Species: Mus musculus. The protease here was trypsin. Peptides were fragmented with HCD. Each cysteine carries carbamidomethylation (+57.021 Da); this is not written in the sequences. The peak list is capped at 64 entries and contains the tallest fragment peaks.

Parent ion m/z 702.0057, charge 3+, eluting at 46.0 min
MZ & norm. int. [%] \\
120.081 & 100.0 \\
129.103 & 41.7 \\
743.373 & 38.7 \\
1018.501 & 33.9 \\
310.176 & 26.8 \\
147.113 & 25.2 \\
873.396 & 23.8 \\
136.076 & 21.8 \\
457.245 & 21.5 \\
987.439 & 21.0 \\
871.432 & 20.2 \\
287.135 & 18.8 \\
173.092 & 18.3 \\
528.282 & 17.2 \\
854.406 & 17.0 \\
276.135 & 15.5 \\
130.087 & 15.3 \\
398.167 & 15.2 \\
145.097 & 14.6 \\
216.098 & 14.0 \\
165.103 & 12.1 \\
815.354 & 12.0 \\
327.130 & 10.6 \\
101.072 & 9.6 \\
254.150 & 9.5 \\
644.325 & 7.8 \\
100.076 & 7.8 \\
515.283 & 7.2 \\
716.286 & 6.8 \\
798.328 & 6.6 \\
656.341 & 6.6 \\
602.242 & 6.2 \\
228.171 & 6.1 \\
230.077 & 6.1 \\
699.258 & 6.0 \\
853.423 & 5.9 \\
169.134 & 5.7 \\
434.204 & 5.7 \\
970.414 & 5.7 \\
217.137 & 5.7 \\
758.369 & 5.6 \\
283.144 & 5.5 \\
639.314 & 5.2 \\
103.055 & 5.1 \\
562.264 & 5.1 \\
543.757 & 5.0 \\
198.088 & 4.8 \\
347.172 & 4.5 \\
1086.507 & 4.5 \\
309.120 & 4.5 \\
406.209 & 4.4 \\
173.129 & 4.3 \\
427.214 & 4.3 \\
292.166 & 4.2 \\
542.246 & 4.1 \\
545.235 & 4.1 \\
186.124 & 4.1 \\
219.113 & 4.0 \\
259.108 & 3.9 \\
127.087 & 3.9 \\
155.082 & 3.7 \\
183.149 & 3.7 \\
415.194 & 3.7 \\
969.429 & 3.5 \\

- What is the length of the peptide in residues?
  It has 18 residues.

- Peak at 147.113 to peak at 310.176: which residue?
  With a residue mass of 163.063, tyrosine (Y) matches the gap of 163.063.

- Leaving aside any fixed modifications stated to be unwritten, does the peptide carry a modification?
  No modifications to list.

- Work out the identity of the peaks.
  imm(Q) at 101.072; imm(F) at 120.081; y1-H2O at 129.103; y1-NH3 at 130.087; imm(Y) at 136.076; a2 at 145.097; y1 at 147.113; b2-H2O at 155.082; b2 at 173.092; internal QS-H2O at 198.088; internal QS at 216.098; internal AF at 219.113; internal VK at 228.171; internal ND at 230.077; b3-H2O at 254.150; internal FQ at 276.135; internal SQA at 287.135; y2-H2O at 292.166; y2 at 310.176; internal QAF at 347.172; internal QSQA at 415.194; y7-H2O 2+ at 427.214; internal SQAF at 434.204; y3 at 457.245; b5 at 515.283; y4 at 528.282; b10 2+ at 543.757; y5-NH3 at 639.314; b6 at 644.325; y5 at 656.341; y6 at 743.373; b7 at 758.369; y7-H2O at 853.423; y7-NH3 at 854.406; y7 at 871.432; b8 at 873.396; b9-H2O at 969.429; b9-NH3 at 970.414; b9 at 987.439; y8 at 1018.501; b10 at 1086.507

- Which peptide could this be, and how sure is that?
  ATVKDENDNVFQSQAFYK
Estimated confidence: very high, 99%

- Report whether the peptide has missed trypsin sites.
  Missed sites: 1, after K4.

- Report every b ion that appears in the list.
  b2, b5, b6, b7, b8, b9 and b10.

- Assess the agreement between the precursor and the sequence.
  m/z calculated: 702.0042. Resulting error: +2.1 ppm.

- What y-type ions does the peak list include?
  y1, y2, y3, y4, y5, y6, y7 and y8.